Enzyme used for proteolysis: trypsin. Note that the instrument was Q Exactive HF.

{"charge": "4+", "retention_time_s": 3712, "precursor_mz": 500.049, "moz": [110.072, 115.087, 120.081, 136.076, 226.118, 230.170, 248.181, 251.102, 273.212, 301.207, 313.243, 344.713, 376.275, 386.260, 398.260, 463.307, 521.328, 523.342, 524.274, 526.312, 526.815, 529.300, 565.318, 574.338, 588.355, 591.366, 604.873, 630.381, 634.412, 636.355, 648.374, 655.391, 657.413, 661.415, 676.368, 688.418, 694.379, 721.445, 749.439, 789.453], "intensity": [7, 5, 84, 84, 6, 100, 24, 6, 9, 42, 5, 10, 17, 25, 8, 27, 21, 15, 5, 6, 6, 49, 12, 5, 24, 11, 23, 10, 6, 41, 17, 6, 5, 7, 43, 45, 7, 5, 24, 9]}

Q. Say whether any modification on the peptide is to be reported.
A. Yes. The peptide carries the following: a TMT 6/10/11-plex tag on the N-terminus, a TMT 6/10/11-plex tag on K7 and a TMT 6/10/11-plex tag on K11.

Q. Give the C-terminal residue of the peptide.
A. Lysine [K].

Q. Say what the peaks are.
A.
y1 +K(+229.16)	376.275
y2 +S	463.307
y3 +Q	591.366
y4 +P	688.418
y4++	344.713
y5++ +K(+229.16)	523.342
y6++ +Y	604.873
y7++ +I	661.415
b1 +(+229.16)-A	301.207
b2 +P	398.260
b3 +M	529.300
b4 +F	676.368
b5 +I	789.453
b7++ +YK(+229.16)	655.391
y3-NH3	574.338
a1	273.212
a4	648.374
int(PQ)	226.118
int(YK(+229.16))	521.328
int(IYK(+229.16))	634.412
immonium F	120.081
immonium Y	136.076
tag ion	230.170

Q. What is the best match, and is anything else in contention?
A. (+229.16)-APMFIYK(+229.16)PQSK(+229.16)
ID confidence: 99%
Runners-up: none